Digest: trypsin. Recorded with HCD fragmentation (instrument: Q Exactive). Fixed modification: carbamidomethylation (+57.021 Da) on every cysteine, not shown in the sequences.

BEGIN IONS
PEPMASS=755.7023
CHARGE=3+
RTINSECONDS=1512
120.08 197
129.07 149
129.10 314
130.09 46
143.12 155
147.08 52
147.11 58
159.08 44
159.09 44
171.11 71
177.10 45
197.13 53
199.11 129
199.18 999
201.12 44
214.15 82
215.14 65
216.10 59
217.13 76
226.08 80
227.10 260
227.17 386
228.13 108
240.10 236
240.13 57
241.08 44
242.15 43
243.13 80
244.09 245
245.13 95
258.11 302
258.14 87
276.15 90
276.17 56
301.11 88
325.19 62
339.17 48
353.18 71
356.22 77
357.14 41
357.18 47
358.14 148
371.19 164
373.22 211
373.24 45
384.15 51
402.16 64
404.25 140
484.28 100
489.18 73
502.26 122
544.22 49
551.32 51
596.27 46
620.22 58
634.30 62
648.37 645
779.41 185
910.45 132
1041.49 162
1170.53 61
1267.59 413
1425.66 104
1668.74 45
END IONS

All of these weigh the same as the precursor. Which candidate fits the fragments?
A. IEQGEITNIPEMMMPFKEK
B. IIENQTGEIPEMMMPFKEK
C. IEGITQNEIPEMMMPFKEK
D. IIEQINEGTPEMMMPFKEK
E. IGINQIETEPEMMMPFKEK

D = IIEQINEGTPEMMMPFKEK.

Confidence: 99%
Fragment matches: imm F at 120.08, y1-H2O at 129.10, y1-NH3 at 130.09, y1 at 147.11, internal GT at 159.08, internal TP-CO at 171.11, internal TP at 199.11, a2 at 199.18, internal QI-CO at 214.15, internal IE-CO at 215.14, internal NE-CO at 216.10, internal PF-CO at 217.13, internal NE-H2O at 226.08, internal PE at 227.10, b2 at 227.17, internal IN at 228.13, internal EQ-H2O at 240.10, internal QI at 242.15, internal IE at 243.13, internal NE at 244.09, internal PF at 245.13, internal EQ at 258.11, y2-H2O at 258.14, y2 at 276.15, internal FK at 276.17, internal NEG at 301.11, internal INE-H2O at 339.17, internal IEQ-H2O at 353.18, b3 at 356.22, internal INE at 357.18, internal PEM at 358.14, internal IEQ at 371.19, internal PFK at 373.22, internal NEGT at 402.16, y3 at 404.25, b4 at 484.28, internal PEMM at 489.18, internal PFKE at 502.26, y4 at 551.32, internal PEMMM at 620.22, y10^2 at 634.30, y5 at 648.37, y6 at 779.41, y7 at 910.45, y8 at 1041.49, y9 at 1170.53, y10 at 1267.59, y12 at 1425.66, y14 at 1668.74